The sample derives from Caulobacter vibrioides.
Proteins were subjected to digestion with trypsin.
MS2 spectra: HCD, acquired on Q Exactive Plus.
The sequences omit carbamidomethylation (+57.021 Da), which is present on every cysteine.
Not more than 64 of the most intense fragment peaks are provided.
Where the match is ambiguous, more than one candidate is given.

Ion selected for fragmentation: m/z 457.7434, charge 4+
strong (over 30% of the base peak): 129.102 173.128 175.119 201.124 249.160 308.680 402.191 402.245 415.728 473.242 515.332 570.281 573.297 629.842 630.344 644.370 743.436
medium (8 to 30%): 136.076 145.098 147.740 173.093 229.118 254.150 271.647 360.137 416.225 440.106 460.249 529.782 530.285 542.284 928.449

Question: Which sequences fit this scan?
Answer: MRNPALSIDVDRPTSR (prob. 99%)

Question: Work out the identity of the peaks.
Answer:
173.128 → int(LS-28)
175.119 → y1
201.124 → int(LS)
229.118 → int(ID)
308.680 → y5(2+)
402.191 → b3
415.728 → y7(2+)
460.249 → y4
473.242 → y8(2+)
529.782 → y9(2+)
530.285 → y9(2+) 13C
542.284 → a5
570.281 → b5
573.297 → y10(2+)
629.842 → y11(2+)
630.344 → y11(2+) 13C
928.449 → y8-17

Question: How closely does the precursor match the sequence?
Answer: Calc. m/z 457.7428, error +1.3 ppm.